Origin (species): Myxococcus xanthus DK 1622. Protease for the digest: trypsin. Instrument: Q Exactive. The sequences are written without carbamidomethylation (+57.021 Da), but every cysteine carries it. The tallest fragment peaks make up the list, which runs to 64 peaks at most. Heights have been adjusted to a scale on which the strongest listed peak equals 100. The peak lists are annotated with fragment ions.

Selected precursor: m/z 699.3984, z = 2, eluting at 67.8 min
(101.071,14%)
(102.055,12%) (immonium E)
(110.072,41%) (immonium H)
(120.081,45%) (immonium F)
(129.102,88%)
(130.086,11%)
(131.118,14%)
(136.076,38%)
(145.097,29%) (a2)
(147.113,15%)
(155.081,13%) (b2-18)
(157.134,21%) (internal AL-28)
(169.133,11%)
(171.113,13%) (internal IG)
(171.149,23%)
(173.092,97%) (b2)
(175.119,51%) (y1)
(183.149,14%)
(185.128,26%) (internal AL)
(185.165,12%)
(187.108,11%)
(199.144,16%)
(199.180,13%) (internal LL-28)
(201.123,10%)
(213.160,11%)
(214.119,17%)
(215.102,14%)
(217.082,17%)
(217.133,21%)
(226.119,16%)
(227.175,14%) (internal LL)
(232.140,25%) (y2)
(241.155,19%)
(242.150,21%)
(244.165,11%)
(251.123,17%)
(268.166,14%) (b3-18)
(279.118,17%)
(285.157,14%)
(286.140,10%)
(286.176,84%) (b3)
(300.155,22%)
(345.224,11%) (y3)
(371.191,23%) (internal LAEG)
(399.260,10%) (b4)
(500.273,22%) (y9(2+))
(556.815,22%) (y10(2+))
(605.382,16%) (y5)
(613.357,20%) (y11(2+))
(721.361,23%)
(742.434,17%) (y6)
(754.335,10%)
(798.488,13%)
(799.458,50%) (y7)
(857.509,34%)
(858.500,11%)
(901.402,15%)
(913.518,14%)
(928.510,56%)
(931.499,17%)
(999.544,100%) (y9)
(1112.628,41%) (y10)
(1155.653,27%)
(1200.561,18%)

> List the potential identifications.
TALLAEGHFLIGR
Estimated confidence: very high

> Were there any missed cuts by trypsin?
No missed cleavages.

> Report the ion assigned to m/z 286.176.
The peak at m/z 286.176 is assigned to b3, which represents the first 3 residues (TAL), charge 1+.